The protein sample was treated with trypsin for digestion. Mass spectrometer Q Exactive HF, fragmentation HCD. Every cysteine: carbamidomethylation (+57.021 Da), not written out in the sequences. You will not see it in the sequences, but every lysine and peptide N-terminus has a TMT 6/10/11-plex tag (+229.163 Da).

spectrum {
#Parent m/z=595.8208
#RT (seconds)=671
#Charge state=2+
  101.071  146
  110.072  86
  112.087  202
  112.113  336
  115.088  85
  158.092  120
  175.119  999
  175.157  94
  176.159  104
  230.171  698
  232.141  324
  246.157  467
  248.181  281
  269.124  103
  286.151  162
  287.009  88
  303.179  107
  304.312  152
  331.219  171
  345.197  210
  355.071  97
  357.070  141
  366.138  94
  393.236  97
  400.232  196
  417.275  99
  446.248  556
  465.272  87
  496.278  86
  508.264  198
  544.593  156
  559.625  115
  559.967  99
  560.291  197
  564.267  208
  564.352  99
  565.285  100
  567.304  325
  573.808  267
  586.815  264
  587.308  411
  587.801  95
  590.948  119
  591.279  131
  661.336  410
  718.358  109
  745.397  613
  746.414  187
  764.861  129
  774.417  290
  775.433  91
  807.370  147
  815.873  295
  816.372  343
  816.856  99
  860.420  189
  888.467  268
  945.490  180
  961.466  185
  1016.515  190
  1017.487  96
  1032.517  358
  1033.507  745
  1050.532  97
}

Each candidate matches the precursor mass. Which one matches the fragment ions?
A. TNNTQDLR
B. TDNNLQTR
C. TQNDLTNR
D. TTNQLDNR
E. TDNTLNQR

Select E (TDNTLNQR). Count of matched b and y ions: 4 for A, 7 for B, 4 for C, 4 for D and 11 for E.

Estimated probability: 0.99
Interpreted peaks: 101.071 Imm-Q | 112.087 Imm-R-NH3 | 158.092 y1-NH3 | 175.119 y1 | 230.171 whole tag | 286.151 y2-NH3 | 303.179 y2 | 331.219 b1 | 446.248 b2 | 560.291 b3 | 586.815 precursor-H2O 2+ | 587.308 precursor-NH3 2+ | 661.336 b4 | 745.397 y6 | 774.417 b5 | 860.420 y7 | 888.467 b6 | 1016.515 b7